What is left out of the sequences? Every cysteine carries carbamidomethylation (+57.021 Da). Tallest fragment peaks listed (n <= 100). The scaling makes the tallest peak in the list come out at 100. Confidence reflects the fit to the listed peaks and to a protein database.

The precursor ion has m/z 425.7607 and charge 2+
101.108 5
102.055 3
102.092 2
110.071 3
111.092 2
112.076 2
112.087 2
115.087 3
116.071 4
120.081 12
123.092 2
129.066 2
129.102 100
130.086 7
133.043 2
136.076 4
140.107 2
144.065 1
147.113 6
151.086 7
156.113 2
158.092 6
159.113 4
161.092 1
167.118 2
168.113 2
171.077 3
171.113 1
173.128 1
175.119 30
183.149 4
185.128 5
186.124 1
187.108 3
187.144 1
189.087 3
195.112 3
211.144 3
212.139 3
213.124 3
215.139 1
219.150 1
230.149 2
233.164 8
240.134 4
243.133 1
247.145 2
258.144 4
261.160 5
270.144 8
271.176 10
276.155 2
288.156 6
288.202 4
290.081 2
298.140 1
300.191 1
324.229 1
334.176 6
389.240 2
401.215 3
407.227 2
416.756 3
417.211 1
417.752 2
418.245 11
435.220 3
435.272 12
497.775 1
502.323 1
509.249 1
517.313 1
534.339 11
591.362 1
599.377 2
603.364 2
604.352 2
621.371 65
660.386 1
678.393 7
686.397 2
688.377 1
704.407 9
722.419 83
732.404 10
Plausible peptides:
- KTSVFIR: 99%
PTMs: none
Formula: C39H67N11O10
Calculated monoisotopic mass: 849.5072 Da
Backbone bonds with an ion: 6 of 6
From protein: Mucin-5B (MUC5B, Q9HC84)
Position in protein: 1007-1013
Taxon: Homo sapiens
Precursor neutral mass: 849.507 Da
Explained peaks:
m/z 101.11: a(1)
m/z 112.09: Imm-R-NH3
m/z 120.08: Imm-F
m/z 158.09: y(1)-NH3
m/z 159.11: internal-SV-CO
m/z 161.09: internal-TS-CO
m/z 171.08: internal-TS-H2O
m/z 175.12: y(1)
m/z 187.11: internal-SV
m/z 189.09: internal-TS
m/z 212.14: b(2)-H2O
m/z 213.12: b(2)-NH3
m/z 219.15: internal-VF-CO
m/z 230.15: b(2)
m/z 233.16: internal-FI-CO
m/z 247.15: internal-VF
m/z 261.16: internal-FI
m/z 270.14: internal-TSV-H2O
m/z 271.18: y(2)-NH3
m/z 288.16: internal-TSV
m/z 288.20: y(2)
m/z 334.18: internal-SVF
m/z 416.76: precursor-H2O++
m/z 418.25: y(3)-NH3
m/z 435.22: internal-TSVF
m/z 435.27: y(3)
m/z 517.31: y(4)-NH3
m/z 534.34: y(4)
m/z 603.36: y(5)-H2O
m/z 621.37: y(5)
m/z 704.41: y(6)-H2O
m/z 722.42: y(6)

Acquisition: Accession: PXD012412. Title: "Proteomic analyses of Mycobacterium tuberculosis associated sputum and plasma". The study covers Mycobacterium tuberculosis and Homo sapiens. Conditions of this sample: extract: FASP tryptic digest. Digestion enzyme: trypsin. Spectra were acquired by HCD fragmentation; the instrument was Q Exactive.